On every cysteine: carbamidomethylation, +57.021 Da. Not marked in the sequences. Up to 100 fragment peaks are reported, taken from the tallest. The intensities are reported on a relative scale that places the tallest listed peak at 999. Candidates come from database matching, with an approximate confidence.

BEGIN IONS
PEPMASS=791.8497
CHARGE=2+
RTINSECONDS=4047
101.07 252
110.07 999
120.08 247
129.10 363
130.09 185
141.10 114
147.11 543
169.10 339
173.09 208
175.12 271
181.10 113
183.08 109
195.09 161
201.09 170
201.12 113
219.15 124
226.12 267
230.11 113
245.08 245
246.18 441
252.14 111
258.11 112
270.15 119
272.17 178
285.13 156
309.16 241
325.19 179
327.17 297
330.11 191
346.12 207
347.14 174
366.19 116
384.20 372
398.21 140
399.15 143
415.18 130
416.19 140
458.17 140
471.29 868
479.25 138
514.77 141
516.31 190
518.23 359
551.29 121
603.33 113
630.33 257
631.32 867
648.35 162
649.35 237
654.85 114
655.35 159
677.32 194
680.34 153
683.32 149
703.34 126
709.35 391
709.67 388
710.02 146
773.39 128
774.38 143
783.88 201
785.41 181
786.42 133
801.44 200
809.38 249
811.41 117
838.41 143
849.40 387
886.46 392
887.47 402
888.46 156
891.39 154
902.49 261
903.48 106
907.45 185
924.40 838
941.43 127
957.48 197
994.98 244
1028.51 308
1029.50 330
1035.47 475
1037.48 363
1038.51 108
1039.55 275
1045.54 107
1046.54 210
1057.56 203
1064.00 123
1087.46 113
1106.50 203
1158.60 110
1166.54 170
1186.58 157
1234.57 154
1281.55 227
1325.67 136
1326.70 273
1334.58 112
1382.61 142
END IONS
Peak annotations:
- y1, 175.12
- y4, 551.29
- y5, 680.34
- y6, 809.38
- y7, 924.40
- y8, 1037.48
- y9, 1166.54
- y10, 1281.55
- y11, 1382.61
- b2, 201.09
- b2-H2O, 183.08
- b4-H2O, 399.15
- a2, 173.09
Plausible peptides:
  EATDEIDEEYNVR [very likely]
Formula: C65H99N17O29
Calculated mass: 1581.6795 Da
Precursor mass error: +3.4 ppm
Stretches of unproven order: E1-A2, Y10-V12

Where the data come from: Peptides were produced with trypsin as the protease. Fragmentation | HCD.